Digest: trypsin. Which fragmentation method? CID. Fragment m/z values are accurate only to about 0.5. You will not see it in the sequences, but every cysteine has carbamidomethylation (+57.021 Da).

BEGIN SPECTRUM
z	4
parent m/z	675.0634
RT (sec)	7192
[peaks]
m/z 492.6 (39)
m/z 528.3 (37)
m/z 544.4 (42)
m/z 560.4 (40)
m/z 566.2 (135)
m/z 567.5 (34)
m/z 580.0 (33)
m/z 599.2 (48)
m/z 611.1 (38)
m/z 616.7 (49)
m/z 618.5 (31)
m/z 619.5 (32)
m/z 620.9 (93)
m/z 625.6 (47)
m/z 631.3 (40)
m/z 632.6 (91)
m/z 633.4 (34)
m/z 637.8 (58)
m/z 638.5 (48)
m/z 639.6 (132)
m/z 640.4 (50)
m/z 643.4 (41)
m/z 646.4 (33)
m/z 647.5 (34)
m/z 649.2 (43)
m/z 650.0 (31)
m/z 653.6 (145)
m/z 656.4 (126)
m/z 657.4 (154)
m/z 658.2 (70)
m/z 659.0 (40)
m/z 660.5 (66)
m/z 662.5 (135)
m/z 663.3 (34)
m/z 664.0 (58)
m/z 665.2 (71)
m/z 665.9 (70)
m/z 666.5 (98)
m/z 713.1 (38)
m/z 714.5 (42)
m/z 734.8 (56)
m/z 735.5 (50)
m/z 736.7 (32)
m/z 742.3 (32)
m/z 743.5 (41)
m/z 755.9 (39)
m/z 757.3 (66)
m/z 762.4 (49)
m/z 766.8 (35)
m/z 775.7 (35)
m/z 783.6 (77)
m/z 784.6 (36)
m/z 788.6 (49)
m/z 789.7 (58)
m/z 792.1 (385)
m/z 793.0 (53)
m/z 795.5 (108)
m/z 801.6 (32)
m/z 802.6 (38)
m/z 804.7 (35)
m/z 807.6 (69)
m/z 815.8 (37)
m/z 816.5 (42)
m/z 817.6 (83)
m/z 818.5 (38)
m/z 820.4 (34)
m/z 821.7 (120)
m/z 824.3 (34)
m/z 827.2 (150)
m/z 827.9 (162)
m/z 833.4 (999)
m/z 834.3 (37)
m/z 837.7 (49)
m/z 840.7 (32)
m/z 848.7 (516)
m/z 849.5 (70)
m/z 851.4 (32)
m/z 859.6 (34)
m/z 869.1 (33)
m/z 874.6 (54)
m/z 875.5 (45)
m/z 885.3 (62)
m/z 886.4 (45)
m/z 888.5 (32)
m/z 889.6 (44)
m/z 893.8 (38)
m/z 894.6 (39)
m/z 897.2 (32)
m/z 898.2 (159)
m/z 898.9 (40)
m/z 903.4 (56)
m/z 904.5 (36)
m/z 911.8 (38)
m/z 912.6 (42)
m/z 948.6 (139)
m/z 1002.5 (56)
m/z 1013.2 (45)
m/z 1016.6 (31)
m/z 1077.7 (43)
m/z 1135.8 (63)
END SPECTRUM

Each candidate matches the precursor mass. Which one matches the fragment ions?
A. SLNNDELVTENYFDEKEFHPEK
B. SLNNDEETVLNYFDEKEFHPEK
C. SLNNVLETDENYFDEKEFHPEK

SLNNDEETVLNYFDEKEFHPEK (B). b and y ions matched: 17 for A, 24 for B and 13 for C.

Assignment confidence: near certain, 99%
Assignments: 833.4 [y20^3+], 848.7 [y13^2+], 792.1 [y12^2+], 827.9 [b14^2+], 898.2 [y14^2+], 657.4 [y5], 653.6 [y10^2+], 948.6 [y15^2+], 566.2 [y13^3+], 795.5 [y19^3+], 1002.5 [b9], 903.4 [b8], 904.5 [b8 M+1]